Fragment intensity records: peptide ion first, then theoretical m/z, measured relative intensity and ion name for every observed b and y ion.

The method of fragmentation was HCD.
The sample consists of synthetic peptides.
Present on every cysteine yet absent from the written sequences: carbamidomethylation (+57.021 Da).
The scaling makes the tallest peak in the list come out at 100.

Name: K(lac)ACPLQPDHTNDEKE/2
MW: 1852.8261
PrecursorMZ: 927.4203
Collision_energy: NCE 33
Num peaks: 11
272.160 60 b_2
276.155 21 y_2
405.198 10 y_3
634.268 8 y_5
711.828 7 y_12^2
735.316 9 y_6
872.374 35 y_7
1084.454 100 y_9
1212.513 6 y_10
1325.597 6 y_11
1422.650 43 y_12

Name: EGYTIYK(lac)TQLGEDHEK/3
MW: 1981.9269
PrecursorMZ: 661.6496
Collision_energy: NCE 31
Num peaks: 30
147.113 19 y_1
187.071 23 b_2
207.111 4 y_3^2
276.155 11 y_2
350.135 9 b_3
357.656 1 y_6^2
413.214 20 y_3
414.198 21 y_7^2
451.182 3 b_4
464.227 2 b_7^2
528.241 45 y_4
528.751 8 y_9^2
564.266 2 b_5
628.810 31 y_10^2
657.284 10 y_5
710.341 63 y_11^2
714.305 100 y_6
727.330 4 b_6
728.354 4 b_12^2
766.883 13 y_12^2
817.407 29 y_13^2
827.389 44 y_7
927.446 2 b_7
927.449 2 y_15^2
955.448 19 y_8
1028.494 2 b_8
1056.496 76 y_9
1256.612 16 y_10
1419.675 8 y_11
1532.759 1 y_12

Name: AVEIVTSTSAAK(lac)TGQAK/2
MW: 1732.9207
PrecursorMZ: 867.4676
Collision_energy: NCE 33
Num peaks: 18
147.113 4 y_1
171.113 55 b_2
218.150 5 y_2
300.155 100 b_3
346.208 3 y_3
403.230 22 y_4
413.239 43 b_4
504.278 39 y_5
512.308 10 b_5
704.394 19 y_6
775.431 19 y_7
846.468 17 y_8
933.500 24 y_9
1034.548 24 y_10
1121.580 35 y_11
1222.627 54 y_12
1321.696 30 y_13
1434.780 4 y_14

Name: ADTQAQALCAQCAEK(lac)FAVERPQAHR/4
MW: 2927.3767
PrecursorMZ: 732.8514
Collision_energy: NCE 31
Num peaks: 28
175.119 59 y_1
187.071 30 b_2
288.119 15 b_3
312.178 2 y_2
355.197 1 y_9^3
382.717 1 y_6^2
416.178 18 b_4
470.925 4 y_11^3
487.215 29 b_5
496.773 24 y_8^2
513.939 6 y_12^3
532.291 35 y_9^2
605.826 81 y_10^2
608.326 3 y_5
615.273 34 b_6
686.310 33 b_7
705.884 13 y_11^2
764.427 2 y_6
770.405 90 y_12^2
772.044 11 y_19^3
774.360 1 b_20^3
799.394 6 b_8
805.924 100 y_13^2
838.409 13 y_21^3
959.425 3 b_9
968.930 3 b_17^2
985.487 2 y_16^2
1063.576 3 y_9

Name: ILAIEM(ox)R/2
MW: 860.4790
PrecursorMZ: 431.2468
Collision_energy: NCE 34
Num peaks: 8
175.119 100 y_1
227.175 30 b_2
298.213 2 b_3
322.154 9 y_2
451.197 8 y_3
564.281 11 y_4
635.318 42 y_5
748.402 8 y_6

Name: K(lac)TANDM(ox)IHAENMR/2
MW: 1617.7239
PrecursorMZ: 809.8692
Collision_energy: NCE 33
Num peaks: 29
175.119 15 y_1
302.171 23 b_2
306.159 9 y_2
373.208 13 b_3
379.174 7 y_6^2
420.202 22 y_3
435.716 1 y_7^2
487.251 6 b_4
509.234 5 y_8^2
549.245 30 y_4
566.747 5 y_9^2
602.278 11 b_5
620.282 68 y_5
623.769 10 y_10^2
659.287 18 y_11^2
709.811 10 y_12^2
749.313 3 b_6
757.341 100 y_6
862.398 2 b_7
870.425 30 y_7
999.456 7 b_8
1017.460 10 y_8
1070.494 2 b_9
1132.487 10 y_9
1199.536 2 b_10
1246.530 13 y_10
1313.579 1 b_11
1317.567 19 y_11
1418.615 6 y_12

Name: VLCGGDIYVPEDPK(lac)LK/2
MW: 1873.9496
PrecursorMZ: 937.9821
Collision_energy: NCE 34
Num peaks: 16
147.113 8 y_1
213.160 39 b_2
260.197 5 y_2
430.212 6 b_4
460.313 4 y_3
499.282 2 y_8^2
557.366 93 y_4
672.393 13 y_5
801.435 3 y_6
898.488 100 y_7
997.556 17 y_8
1160.620 26 y_9
1273.704 5 y_10
1388.731 3 y_11
1445.752 3 y_12
1502.774 4 y_13

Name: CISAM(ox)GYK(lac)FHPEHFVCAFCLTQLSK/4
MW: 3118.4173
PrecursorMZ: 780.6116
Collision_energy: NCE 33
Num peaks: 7
147.113 47 y_1
234.145 95 y_2
345.213 10 y_6^2
347.229 67 y_3
475.287 36 y_4
576.335 100 y_5
689.419 81 y_6

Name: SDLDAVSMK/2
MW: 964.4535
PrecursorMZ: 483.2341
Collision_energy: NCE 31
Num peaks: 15
147.113 27 y_1
203.066 63 b_2
278.153 20 y_2
316.150 10 b_3
365.185 52 y_3
431.177 5 b_4
464.254 17 y_4
502.214 4 b_5
535.291 45 y_5
601.283 3 b_6
650.318 100 y_6
688.315 1 b_7
763.402 75 y_7
819.355 1 b_8
878.429 11 y_8